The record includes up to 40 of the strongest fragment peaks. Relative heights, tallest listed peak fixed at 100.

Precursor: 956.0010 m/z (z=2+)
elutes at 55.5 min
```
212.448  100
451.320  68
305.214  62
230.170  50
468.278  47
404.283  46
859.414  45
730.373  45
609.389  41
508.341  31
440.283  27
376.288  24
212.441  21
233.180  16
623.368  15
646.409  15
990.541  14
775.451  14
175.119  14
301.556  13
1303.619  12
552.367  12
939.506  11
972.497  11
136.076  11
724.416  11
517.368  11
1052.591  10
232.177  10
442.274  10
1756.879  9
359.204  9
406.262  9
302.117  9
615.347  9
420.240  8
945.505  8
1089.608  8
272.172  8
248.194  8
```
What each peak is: [(136.076, "Imm-Y"), (305.214, "cleaved tag"), (440.283, "a1+"), (451.320, "y1+"), (468.278, "b1+"), (508.341, "y2+"), (609.389, "y3+"), (615.347, "b2+"), (724.416, "y4+"), (730.373, "b3+"), (859.414, "b4+"), (939.506, "y6+"), (972.497, "b5+"), (1052.591, "y7+")]
Possible sequences:
  [+304.2071]-YFDEISQDTGK[+304.2071] [secure]
Calculated monoisotopic mass: 1909.9919 Da
Share of listed intensity explained: 48%
Bonds covered: 9 of 10
Protein match: Eukaryotic peptide chain release factor subunit 1 (Etf1, Q5U2Q7)
Protein positions: 290-300
Species: Rattus norvegicus
Precursor neutral mass: 1909.987 Da
Order not fixed by the main ion series: S6-Q7

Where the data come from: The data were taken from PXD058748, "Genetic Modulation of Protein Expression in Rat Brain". The sample originates from Rattus norvegicus. Sample conditions: material: whole brain. The sample was digested using trypsin. Precursors were fragmented using HCD; instrument: Orbitrap Fusion.